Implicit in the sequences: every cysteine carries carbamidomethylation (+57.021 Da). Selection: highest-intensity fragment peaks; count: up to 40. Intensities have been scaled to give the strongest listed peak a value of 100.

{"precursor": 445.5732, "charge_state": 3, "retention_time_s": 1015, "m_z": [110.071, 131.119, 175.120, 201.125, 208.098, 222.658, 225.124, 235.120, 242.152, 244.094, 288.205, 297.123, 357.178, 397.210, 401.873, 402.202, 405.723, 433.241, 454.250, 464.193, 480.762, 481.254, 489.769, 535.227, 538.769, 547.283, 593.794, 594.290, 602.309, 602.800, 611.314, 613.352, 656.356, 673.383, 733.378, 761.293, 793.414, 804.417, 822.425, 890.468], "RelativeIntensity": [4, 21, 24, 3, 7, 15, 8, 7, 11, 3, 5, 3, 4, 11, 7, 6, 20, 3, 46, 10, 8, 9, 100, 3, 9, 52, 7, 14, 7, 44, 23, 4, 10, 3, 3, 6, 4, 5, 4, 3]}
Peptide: LQDAPHNDLRR - firm
PTMs: none | Backbone bonds with an ion: 8 of 10 | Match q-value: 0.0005 | Observed mass: 1333.698 Da | Order not fixed by the main ion series: N7-D8, L9-R10
Ion assignments:
110.071  imm(H)
175.120  y(1)
222.658  y(3)²⁺
225.124  b(2)-NH3
235.120  internal-PH
242.152  b(2)
244.094  internal-QD
357.178  b(3)
397.210  y(6)-NH3²⁺
405.723  y(6)²⁺
454.250  y(7)²⁺
464.193  internal-PHND
480.762  y(8)-H2O²⁺
481.254  y(8)-NH3²⁺
489.769  y(8)²⁺
538.769  y(9)-NH3²⁺
547.283  y(9)²⁺
602.309  y(10)-H2O²⁺
602.800  y(10)-NH3²⁺
611.314  y(10)²⁺
656.356  y(5)-NH3
673.383  y(5)
733.378  internal-PHNDLR
793.414  y(6)-NH3
890.468  y(7)-NH3

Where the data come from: Proteolysis was carried out with trypsin. Acquisition details: instrument Orbitrap Fusion Lumos, fragmentation HCD.